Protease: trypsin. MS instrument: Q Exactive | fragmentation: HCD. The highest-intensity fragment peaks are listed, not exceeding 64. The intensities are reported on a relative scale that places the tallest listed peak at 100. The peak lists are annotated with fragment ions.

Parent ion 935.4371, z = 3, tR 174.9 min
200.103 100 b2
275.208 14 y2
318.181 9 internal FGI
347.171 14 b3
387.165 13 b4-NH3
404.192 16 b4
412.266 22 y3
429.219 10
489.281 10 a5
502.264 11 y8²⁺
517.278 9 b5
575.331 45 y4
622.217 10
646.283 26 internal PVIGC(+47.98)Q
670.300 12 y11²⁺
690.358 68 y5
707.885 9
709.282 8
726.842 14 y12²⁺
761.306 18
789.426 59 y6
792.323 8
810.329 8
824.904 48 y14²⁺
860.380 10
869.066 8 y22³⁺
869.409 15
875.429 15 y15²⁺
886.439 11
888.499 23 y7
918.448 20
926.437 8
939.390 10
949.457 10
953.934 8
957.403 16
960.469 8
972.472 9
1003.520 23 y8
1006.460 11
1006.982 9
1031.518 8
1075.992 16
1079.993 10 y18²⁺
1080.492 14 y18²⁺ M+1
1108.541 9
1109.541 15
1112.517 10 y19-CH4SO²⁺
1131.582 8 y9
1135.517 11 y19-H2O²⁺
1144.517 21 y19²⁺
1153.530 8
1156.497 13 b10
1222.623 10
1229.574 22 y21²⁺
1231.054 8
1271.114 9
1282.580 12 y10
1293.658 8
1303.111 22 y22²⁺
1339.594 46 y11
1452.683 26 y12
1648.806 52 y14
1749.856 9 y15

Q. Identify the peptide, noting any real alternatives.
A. AQFGIEM(+15.99)DFTPVIGC(+47.98)QDVVDYHKK
Assignment confidence: 90%